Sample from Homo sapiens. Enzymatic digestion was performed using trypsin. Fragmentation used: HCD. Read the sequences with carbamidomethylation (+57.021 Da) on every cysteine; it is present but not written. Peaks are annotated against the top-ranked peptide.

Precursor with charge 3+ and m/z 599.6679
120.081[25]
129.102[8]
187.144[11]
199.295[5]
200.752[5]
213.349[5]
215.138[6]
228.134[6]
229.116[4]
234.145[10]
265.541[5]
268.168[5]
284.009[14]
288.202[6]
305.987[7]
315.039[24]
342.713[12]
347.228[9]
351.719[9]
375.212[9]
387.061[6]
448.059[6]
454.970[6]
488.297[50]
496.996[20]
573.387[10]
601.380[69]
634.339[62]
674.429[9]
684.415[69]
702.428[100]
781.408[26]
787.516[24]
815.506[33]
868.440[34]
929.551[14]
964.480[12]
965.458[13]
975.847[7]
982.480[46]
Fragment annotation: y2 +SK (234.145), y3 +L (347.228), y6 +GTE (634.339), y7 +F (781.408), y8 +S (868.440), y9 +N (982.480), b3 +RAF (375.212), b4 +I (488.297), b5 +I (601.380), b6 +T (702.428), b6++ (351.719), b7 +I (815.506), b8 +N (929.551), y1-H2O (129.102), y9-H2O (964.480), y9-NH3 (965.458), b6-H2O (684.415), b6-H2O++ (342.713), a5 (573.387), a6 (674.429), a7 (787.516), int(IT-CO) (187.144), int(IT) (215.138), int(IN) (228.134), Imm-F (120.081)
Rank 1: RAFIITINSFGTELSK
Confidence: moderate, 70%
Not ruled out: RAFIITLNSFGTELSK - very low, 30%
The I/L forms fit the peaks equally well.